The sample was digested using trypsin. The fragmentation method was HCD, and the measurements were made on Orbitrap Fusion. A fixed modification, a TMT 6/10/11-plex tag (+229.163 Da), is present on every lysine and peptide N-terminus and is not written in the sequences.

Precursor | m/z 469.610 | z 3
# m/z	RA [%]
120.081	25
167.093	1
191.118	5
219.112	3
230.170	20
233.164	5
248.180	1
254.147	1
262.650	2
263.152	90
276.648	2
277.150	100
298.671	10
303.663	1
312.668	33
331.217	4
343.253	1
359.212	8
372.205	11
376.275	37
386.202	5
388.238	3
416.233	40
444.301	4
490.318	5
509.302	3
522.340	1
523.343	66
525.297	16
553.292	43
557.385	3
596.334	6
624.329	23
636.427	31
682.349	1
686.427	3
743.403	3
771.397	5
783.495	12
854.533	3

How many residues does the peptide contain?
Number of residues: 8.

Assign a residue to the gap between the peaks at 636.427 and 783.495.
The gap comes to 147.068. The residue that fits is phenylalanine (F), residue mass 147.068.

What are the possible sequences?
- EGHAFLFK, near certain, 99%

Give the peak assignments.
277.150 (b3++) | 523.343 (y2) | 553.292 (b3) | 416.233 (b2) | 376.275 (y1) | 312.668 (b4++) | 636.427 (y3) | 120.081 (imm(F)) | 624.329 (b4) | 230.170 (cleaved tag) | 525.297 (a3) | 783.495 (y4) | 359.212 (b1) | 596.334 (a4) | 386.202 (b5++) | 191.118 (AF-CO internal) | 771.397 (b5) | 331.217 (a1) | 854.533 (y5) | 388.238 (a2) | 743.403 (a5) | 219.112 (AF internal) | 303.663 (b4-H2O++)